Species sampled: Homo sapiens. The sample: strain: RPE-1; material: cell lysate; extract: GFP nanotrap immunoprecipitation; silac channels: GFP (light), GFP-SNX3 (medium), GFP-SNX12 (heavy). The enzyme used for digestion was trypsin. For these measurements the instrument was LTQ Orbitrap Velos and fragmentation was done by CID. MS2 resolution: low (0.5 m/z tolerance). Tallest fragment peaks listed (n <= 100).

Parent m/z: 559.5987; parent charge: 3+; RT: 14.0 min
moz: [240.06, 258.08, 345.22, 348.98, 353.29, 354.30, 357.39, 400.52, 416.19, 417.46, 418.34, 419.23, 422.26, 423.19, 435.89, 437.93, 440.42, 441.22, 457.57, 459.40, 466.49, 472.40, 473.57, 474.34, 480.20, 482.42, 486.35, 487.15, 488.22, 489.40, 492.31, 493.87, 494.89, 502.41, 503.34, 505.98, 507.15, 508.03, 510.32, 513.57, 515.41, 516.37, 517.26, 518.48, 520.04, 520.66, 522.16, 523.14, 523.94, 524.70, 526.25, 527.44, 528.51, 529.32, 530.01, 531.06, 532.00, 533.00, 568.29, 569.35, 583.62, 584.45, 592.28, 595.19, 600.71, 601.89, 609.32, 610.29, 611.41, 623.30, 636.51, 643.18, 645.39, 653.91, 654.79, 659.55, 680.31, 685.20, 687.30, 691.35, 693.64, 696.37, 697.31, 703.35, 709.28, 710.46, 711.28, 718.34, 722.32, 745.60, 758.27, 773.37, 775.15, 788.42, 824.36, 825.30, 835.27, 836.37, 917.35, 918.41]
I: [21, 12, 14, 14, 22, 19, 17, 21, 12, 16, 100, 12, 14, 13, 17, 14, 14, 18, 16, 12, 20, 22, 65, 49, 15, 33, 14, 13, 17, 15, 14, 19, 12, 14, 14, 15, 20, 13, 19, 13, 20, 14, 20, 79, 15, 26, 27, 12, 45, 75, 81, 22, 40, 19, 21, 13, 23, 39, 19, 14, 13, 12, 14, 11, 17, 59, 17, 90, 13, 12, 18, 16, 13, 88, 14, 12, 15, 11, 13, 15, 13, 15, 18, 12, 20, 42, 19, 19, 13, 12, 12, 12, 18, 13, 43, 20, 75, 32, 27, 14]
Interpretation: QELSQQQPQAGHC[+57.0215]R[+10.0083]
Posterior probability: 99%
PTMs: carbamidomethylation on C13 and a heavy SILAC label on R14; Molecular formula: C60[13C]6H107N21[15N]4O24S; Mass error: +1.1 ppm; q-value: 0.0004; From protein: E3 ubiquitin-protein ligase SMURF2 (SMURF2, Q9HAU4); Residues: 381-394; Species: Homo sapiens; Precursor neutral mass: 1675.774 Da; Order taken from the database: S4-Q7, P8-Q9, A10-H12, C13-R14
Annotation: b2 = 258.08, y2 = 345.22, y7^2 = 418.34, y8^2 or y3 = 482.42, y5 = 610.29, y5 iso1 = 611.41, y11^2 = 653.91, y12^2 = 710.46, y13^2 = 775.15, y7 = 835.27, y7 iso1 = 836.37